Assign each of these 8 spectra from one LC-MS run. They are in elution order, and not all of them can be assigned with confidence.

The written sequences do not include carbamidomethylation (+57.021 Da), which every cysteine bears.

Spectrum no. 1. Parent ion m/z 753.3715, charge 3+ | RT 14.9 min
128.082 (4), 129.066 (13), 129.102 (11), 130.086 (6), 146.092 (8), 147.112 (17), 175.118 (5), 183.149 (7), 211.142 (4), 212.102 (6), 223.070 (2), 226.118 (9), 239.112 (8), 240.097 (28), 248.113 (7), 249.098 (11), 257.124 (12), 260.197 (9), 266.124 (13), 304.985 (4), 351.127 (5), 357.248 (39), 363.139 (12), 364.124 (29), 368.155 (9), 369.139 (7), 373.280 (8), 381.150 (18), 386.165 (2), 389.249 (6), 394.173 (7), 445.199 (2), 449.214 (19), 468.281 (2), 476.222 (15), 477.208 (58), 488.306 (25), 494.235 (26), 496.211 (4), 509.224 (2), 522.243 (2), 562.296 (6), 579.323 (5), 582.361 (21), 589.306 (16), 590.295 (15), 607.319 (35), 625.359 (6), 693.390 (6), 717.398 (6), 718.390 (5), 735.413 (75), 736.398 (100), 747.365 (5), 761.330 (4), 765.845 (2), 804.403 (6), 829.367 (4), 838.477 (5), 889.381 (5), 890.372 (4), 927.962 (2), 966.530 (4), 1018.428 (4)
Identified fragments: 147.112 is y1, 260.197 is y2, 357.248 is y3, 582.361 is y5, 838.477 is y7, 966.530 is y8, 257.124 is b2, 386.165 is b3, 129.102 is y1-H2O, 130.086 is y1-NH3, 468.281 is y4-NH3, 693.390 is y6-NH3, 927.962 is y15-NH3^2, 239.112 is b2-H2O, 240.097 is b2-NH3, 368.155 is b3-H2O, 369.139 is b3-NH3, 496.211 is b4-H2O, 889.381 is b7-H2O, 890.372 is b7-NH3, 445.199 is b7-H2O^2, 1018.428 is b8-NH3, 509.224 is b8-H2O^2, 829.367 is b13-H2O^2, 747.365 is prec-NH3^3, 522.243 is int(QQQH)
Proposed peptides:
#1 QQEQQQHQQQQQQPQPLK via the M+1 peak	fairly high, 90%

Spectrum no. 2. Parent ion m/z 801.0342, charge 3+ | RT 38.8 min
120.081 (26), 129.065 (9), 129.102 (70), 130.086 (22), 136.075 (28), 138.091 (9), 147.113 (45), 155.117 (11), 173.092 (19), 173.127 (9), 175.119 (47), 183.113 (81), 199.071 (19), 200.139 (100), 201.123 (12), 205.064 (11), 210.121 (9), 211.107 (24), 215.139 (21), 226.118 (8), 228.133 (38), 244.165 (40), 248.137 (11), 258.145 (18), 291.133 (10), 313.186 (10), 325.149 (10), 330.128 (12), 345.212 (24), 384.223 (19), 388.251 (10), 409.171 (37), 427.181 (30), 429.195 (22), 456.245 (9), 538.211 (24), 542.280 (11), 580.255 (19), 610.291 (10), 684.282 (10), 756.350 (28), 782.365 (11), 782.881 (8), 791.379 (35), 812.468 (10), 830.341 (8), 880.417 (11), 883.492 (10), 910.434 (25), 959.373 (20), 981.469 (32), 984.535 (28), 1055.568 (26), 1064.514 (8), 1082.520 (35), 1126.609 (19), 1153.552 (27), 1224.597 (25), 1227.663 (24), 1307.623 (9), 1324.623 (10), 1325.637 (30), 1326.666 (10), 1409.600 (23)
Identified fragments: 147.113 is y1, 244.165 is y2, 610.291 is y5, 910.434 is y8, 981.469 is y9, 1082.520 is y10, 1153.552 is y11, 1224.597 is y12, 1325.637 is y13, 228.133 is b2, 830.341 is b8, 129.102 is y1-H2O, 130.086 is y1-NH3, 313.186 is y3-H3PO4, 384.223 is y4-H3PO4, 883.492 is y9-H3PO4, 984.535 is y10-H3PO4, 1064.514 is y10-H2O, 1055.568 is y11-H3PO4, 1126.609 is y12-H3PO4, 1227.663 is y13-H3PO4, 1307.623 is y13-H2O, 210.121 is b2-H2O, 211.107 is b2-NH3, 325.149 is b3-H2O, 427.181 is b4-NH3, 684.282 is b6-H2O, 959.373 is b9-H2O, 200.139 is a2, 129.065 is int(AG), 173.092 is int(TA), 173.127 is int(VT-CO), 183.113 is int(VT-H2O), 201.123 is int(VT), 205.064 is int(GM(ox)), 330.128 is int(EEA)
Proposed peptides:
#1 QVDTEEAGM(ox)VTAATASNVKAS(ph)PK	high, 98%

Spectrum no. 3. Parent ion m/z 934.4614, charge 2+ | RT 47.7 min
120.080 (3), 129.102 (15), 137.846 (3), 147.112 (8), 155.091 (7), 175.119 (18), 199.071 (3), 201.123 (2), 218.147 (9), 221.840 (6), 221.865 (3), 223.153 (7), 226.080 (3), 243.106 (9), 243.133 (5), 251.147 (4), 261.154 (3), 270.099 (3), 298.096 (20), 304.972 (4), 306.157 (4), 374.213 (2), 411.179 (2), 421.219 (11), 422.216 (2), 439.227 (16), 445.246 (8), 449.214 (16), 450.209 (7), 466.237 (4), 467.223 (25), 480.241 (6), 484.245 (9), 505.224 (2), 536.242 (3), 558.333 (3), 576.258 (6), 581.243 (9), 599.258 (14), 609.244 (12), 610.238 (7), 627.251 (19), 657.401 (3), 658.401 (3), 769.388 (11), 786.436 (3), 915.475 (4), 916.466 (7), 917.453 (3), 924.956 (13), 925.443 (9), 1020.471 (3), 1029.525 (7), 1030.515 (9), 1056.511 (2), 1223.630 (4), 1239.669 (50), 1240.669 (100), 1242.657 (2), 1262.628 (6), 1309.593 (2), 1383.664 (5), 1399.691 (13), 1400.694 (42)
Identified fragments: 175.119 is y1, 374.213 is y3, 445.246 is y4, 558.333 is y5, 657.401 is y6, 786.436 is y7, 915.475 is y8, 1029.525 is y9, 1239.669 is y11, 1399.691 is y12, 467.223 is b4, 627.251 is b5, 199.071 is b2-H2O, 449.214 is b4-H2O, 609.244 is b5-H2O, 439.227 is a4, 599.258 is a5, 411.179 is int(LHC), 658.401 is y6 M+1, 1240.669 is y11 M+1, 1400.694 is y12 M+1
Proposed peptides:
#1 ESLHCPLNEEVIAQAR via the M+2 peak	high, 99%

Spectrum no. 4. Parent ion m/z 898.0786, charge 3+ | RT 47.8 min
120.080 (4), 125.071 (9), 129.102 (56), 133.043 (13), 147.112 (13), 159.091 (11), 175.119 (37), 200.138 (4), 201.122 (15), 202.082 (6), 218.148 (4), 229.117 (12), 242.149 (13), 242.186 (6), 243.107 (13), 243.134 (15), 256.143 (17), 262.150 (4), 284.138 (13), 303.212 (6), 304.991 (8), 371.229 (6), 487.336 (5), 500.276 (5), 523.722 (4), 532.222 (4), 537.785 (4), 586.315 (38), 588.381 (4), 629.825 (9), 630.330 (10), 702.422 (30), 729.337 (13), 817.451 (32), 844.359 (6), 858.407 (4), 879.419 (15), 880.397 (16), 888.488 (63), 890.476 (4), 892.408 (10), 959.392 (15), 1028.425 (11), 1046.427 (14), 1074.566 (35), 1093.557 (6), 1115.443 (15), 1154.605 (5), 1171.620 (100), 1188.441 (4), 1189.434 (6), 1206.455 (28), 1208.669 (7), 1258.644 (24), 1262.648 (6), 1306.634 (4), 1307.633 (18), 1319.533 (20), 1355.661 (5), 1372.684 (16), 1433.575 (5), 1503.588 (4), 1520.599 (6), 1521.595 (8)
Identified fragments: 175.119 is y1, 303.212 is y2, 487.336 is y4, 588.381 is y5, 702.422 is y6, 817.451 is y7, 888.488 is y8, 1074.566 is y9, 537.785 is y9^2, 1171.620 is y10, 586.315 is y10^2, 1258.644 is y11, 629.825 is y11^2, 1372.684 is y12, 242.186 is b2, 371.229 is b3, 500.276 is b4, 729.337 is b6, 844.359 is b7, 959.392 is b8, 1046.427 is b9, 523.722 is b9^2, 1206.455 is b10, 1319.533 is b11, 1433.575 is b12, 1520.599 is b13, 200.138 is y3-NH3^2, 1154.605 is y10-NH3, 1355.661 is y12-NH3, 858.407 is y15-NH3^2, 1028.425 is b9-H2O, 1188.441 is b10-H2O, 1189.434 is b10-NH3, 1503.588 is b13-NH3, 202.082 is int(NS), 243.134 is int(LE), 256.143 is int(PW-CO), 284.138 is int(PW), 133.043 is immonium C(cam), 159.091 is immonium W, 630.330 is y11^2 M+1, 1521.595 is b13 M+1
Proposed peptides:
#1 KLEENDDDSCLNSPWADNTALKR via the M+1 peak	high, 99%

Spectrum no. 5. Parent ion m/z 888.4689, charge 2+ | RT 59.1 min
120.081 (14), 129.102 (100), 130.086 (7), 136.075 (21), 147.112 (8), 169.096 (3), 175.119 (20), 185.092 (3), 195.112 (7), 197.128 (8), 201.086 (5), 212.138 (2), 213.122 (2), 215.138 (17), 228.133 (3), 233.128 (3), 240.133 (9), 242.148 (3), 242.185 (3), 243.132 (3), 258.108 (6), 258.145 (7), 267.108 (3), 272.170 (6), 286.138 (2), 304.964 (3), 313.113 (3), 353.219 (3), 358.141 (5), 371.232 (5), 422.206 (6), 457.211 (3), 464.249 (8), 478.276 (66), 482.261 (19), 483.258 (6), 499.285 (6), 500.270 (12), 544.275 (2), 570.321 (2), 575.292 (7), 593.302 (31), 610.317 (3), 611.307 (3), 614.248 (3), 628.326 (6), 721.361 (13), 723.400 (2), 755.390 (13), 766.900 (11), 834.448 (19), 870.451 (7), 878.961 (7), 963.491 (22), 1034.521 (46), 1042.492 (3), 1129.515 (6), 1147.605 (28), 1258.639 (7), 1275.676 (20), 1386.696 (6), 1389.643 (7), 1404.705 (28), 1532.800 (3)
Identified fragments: 175.119 is y1, 478.276 is y4, 593.302 is y5, 721.361 is y6, 834.448 is y7, 963.491 is y8, 1034.521 is y9, 1147.605 is y10, 1275.676 is y11, 1404.705 is y12, 1532.800 is y13, 766.900 is y13^2, 243.132 is b2, 371.232 is b3, 500.270 is b4, 628.326 is b5, 1258.639 is y11-NH3, 1386.696 is y12-H2O, 353.219 is b3-H2O, 482.261 is b4-H2O, 610.317 is b5-H2O, 611.307 is b5-NH3, 723.400 is b6-H2O, 215.138 is a2, 878.961 is prec-H2O^2, 201.086 is int(AE), 240.133 is int(KE-H2O), 242.148 is int(QL), 242.185 is int(LK), 258.108 is int(EQ), 258.145 is int(KE), 499.285 is int(LKEQ), 120.081 is immonium F
Proposed peptides:
#1 ELKEQLAELQN(deam)GFVR via the M+1 peak	low, 60%

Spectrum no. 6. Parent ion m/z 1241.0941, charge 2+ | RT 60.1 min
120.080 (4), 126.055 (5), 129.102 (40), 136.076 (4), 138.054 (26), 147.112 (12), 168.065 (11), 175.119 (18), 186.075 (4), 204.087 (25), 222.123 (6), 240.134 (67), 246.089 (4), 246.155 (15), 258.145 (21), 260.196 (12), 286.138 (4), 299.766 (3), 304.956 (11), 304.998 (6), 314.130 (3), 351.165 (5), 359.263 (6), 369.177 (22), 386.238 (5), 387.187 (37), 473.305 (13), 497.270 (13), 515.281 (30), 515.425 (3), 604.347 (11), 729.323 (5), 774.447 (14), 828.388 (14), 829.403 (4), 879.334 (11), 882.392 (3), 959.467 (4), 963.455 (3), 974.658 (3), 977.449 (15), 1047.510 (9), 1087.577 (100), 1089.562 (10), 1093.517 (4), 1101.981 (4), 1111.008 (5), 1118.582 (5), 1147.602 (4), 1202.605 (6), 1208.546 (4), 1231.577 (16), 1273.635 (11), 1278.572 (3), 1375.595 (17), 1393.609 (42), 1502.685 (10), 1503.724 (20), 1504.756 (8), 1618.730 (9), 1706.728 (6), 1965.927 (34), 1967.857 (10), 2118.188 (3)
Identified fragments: 147.112 is y1, 260.196 is y2, 359.263 is y3, 473.305 is y4, 604.347 is y5, 774.447 is y7, 1087.577 is y10, 1202.605 is y11, 1273.635 is y12, 1503.724 is y14, 1965.927 is y18, 1047.510 is y19^2, 258.145 is b2, 387.187 is b3, 515.281 is b4, 977.449 is b8, 1278.572 is b11, 1393.609 is b12, 1706.728 is b15, 882.392 is b16^2, 1111.008 is b20^2, 129.102 is y1-H2O, 240.134 is b2-H2O, 369.177 is b3-H2O, 497.270 is b4-H2O, 1375.595 is b12-H2O, 1101.981 is b20-H2O^2, 1231.577 is prec-H2O^2, 246.089 is int(MN), 386.238 is int(KEK), 136.076 is immonium Y
Proposed peptides:
#1 EKEKPSYDTEADPSEGLMNVLK via the M+1 peak	high, 99%

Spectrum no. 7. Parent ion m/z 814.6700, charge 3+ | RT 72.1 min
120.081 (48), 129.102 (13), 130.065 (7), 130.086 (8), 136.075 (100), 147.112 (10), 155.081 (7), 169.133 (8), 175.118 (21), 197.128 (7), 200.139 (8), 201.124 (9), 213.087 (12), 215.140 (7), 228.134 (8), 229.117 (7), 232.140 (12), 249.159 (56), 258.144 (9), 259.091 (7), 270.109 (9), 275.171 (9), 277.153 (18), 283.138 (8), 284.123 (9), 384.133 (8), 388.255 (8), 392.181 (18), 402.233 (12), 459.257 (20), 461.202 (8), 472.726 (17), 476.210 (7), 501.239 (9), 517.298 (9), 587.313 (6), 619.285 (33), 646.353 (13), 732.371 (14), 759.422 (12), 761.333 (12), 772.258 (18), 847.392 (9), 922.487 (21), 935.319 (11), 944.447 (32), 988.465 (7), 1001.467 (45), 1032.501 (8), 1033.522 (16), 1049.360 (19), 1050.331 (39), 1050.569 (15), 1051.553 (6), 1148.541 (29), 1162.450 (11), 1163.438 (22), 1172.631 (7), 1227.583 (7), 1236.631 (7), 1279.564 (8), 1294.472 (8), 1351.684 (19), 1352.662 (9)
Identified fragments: 147.112 is y1, 402.233 is y4, 459.257 is y5, 619.285 is y6, 732.371 is y7, 847.392 is y8, 944.447 is y9, 472.726 is y9^2, 1001.467 is y10, 501.239 is y10^2, 1148.541 is y11, 1279.564 is y12, 384.133 is b3, 772.258 is b7, 935.319 is b8, 1050.331 is b9, 1163.438 is b10, 1294.472 is b11, 129.102 is y1-H2O, 130.086 is y1-NH3, 155.081 is int(GP), 201.124 is int(N(deam)I-CO), 213.087 is int(PD), 229.117 is int(N(deam)I), 270.109 is int(GPD), 392.181 is int(YN(deam)I), 120.081 is immonium F, 136.075 is immonium Y
Proposed peptides:
#1 DMHGDSEYN(deam)IMFGPDICGPGTK	fairly high, 95%

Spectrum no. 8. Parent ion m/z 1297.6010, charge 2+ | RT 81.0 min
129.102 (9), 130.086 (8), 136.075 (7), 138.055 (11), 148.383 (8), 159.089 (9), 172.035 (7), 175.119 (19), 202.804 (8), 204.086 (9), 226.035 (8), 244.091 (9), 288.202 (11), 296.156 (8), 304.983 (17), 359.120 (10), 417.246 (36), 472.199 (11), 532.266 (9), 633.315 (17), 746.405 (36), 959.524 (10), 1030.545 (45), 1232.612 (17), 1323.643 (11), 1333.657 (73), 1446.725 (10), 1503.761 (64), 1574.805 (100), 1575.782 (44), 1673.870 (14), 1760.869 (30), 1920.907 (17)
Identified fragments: 175.119 is y1, 288.202 is y2, 417.246 is y3, 532.266 is y4, 633.315 is y5, 746.405 is y6, 959.524 is y8, 1030.545 is y9, 1232.612 is y11, 1333.657 is y12, 1446.725 is y13, 1503.761 is y14, 1574.805 is y15, 1673.870 is y16, 1760.869 is y17, 1920.907 is y18, 472.199 is b4, 244.091 is int(NE), 359.120 is int(NED)
Proposed peptides:
#1 LNEDMACSVAGITSDANVLTN(deam)ELR	high, 99%

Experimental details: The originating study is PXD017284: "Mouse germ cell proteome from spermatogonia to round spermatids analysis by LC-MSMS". Species: Mus musculus. Digestion enzyme: trypsin. Acquisition: HCD on Q Exactive HF.